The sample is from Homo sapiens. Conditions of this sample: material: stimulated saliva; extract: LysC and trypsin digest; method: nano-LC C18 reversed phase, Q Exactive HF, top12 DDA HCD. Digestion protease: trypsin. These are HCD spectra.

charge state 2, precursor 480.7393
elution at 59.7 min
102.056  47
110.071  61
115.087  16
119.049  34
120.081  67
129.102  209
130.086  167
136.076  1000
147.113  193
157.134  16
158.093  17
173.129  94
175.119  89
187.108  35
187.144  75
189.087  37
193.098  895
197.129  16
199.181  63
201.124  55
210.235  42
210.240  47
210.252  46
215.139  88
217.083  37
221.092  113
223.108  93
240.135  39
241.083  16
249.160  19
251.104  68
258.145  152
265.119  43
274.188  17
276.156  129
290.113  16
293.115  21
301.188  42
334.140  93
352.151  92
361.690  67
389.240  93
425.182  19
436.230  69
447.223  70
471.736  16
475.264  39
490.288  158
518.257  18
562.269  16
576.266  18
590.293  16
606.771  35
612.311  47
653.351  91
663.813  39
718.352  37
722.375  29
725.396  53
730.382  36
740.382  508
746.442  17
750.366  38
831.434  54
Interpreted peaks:
immonium Y 136.076
a2 193.098
y6 740.382
y1-H2O 129.102
y1 147.113
y1-NH3 130.086
y4 490.288
y2-H2O 258.145
y2 276.156
b2 221.092
SYT-H2O internal 334.140
y3 389.240
YS-CO internal 223.108
SYT internal 352.151
y5 653.351
TL internal 215.139
TL-CO internal 187.144
YS internal 251.104
y6-H2O++ 361.690
YT internal 265.119
y6-H2O 722.375
precursor-H2O++ 471.736
TL-H2O internal 197.129
b3-H2O 290.113
Candidate: GYSYTLQ[Deamidated]K
ID confidence: high
Close rivals: none
Modifications: deamidation on Q7
Chemical formula: C44H65N9O15
Monoisotopic mass: 959.4600 Da
Mass error: +4.2 ppm
Share of listed intensity explained: 74%
Bonds covered: 6 of 7
Protein match: Periplakin (PPL, O60437)
Residues: 420-427
Neutral mass: 959.464 Da
Order taken from the database: G1-Y2